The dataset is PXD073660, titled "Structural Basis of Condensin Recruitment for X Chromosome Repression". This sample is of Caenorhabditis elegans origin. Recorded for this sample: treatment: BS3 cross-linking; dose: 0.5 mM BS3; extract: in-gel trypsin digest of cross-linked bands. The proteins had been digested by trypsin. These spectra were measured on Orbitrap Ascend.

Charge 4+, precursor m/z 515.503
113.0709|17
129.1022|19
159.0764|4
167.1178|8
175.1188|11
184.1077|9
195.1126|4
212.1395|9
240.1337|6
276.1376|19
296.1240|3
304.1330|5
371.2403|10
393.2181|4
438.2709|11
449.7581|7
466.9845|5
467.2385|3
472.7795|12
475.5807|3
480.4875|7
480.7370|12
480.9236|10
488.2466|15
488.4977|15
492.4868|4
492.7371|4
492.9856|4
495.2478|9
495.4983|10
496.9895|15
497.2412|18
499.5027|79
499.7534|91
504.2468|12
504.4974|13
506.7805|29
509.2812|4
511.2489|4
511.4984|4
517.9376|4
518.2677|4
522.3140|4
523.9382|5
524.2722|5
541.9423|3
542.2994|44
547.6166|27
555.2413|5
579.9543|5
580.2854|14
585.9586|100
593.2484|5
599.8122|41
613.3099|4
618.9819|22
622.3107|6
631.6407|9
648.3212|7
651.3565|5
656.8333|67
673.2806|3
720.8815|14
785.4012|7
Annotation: 175.12 y1 +R | 371.24 y3 +PV | 393.22 y6²⁺ +REE | 449.76 y7²⁺ +I | 506.78 y8²⁺ +N | 542.30 y9²⁺ +A | 599.81 y10²⁺ +D | 656.83 y11²⁺ +N | 720.88 y12²⁺ +K | 480.92 y12³⁺ | 785.40 y13²⁺ +E | 523.94 y13³⁺ | 547.62 y14³⁺ +A | 585.96 y15³⁺ +D | 618.98 y16³⁺ +V | 304.13 b2 +[Carbamidomethyl]-M[Oxidation]V | 648.32 y11-NH3²⁺ | 240.13 b2-CH4SO | 555.24 b5-CH4SO | 276.14 a2 | 499.50 precursor-CH4SO⁴⁺ | 511.25 precursor-NH3⁴⁺ | 499.75 precursor-CH4SO⁴⁺ iso1 | 511.50 precursor-NH3⁴⁺ iso1 | 524.27 y13³⁺ iso1
Assignment: [Carbamidomethyl]-M[Oxidation]VDAEKNDANIREEPVR
Match confidence: likely, 75%
Runners-up: M[Oxidation]VD[Carbamidomethyl]AEKNDANIREEPVR, unlikely, 5%; something unlisted, unlikely, 20%
Observed mass: 2057.983 Da